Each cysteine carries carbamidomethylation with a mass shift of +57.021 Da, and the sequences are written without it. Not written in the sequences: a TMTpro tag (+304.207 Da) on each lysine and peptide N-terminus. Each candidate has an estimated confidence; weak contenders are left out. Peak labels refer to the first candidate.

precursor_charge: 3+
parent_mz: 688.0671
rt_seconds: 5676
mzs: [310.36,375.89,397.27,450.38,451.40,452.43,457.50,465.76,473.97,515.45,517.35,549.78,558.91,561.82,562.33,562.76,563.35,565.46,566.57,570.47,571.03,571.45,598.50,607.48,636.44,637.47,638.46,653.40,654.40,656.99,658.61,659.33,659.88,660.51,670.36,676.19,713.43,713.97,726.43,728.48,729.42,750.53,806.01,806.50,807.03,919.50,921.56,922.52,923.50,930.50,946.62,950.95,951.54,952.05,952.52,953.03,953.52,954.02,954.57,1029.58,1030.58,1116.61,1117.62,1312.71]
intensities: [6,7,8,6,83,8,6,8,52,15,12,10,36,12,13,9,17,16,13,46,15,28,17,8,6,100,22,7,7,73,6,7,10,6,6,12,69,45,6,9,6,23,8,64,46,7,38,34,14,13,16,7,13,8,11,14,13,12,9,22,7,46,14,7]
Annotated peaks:
451.40	y1
637.47	y2
750.53	y3
375.89	y3^2
946.62	y5
473.97	y5^2
517.35	y6^2
930.50	b5
465.76	b5^2
1029.58	b6
515.45	b6^2
1116.61	b7
558.91	b7^2
607.48	b8^2
1312.71	b9
656.99	b9^2
806.50	b11^2
563.35	b2-H2O
598.50	b8-H2O^2
452.43	y1 iso1
1030.58	b6 iso1
1117.62	b7 iso1
Best hit: LYGYEVSPVLWK (very strong)
Chemical formula: C88[13C]14H154N16[15N]4O24; Calculated mass: 2061.1796 Da; Error: -0.1 ppm; Matched intensity: 50%; Bond coverage: 7 of 11; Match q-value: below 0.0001; Source protein: DNA topoisomerase 1 (topA, A0ABY3WE57); Residues: 166-177; Protein's organism: Streptomyces formicae; Measured neutral mass: 2061.179 Da; Order taken from the database: L1-E5

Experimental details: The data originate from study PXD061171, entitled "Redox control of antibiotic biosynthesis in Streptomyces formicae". The sample was taken from Streptomyces formicae. Conditions of this sample: material: whole-cell biomass; medium: SFM agar; time: 5 days growth. Enzymatic digestion was performed using trypsin. MS2 spectra: CID, acquired on Orbitrap Eclipse. Fragments were measured at unit resolution, so match them within 0.5 m/z.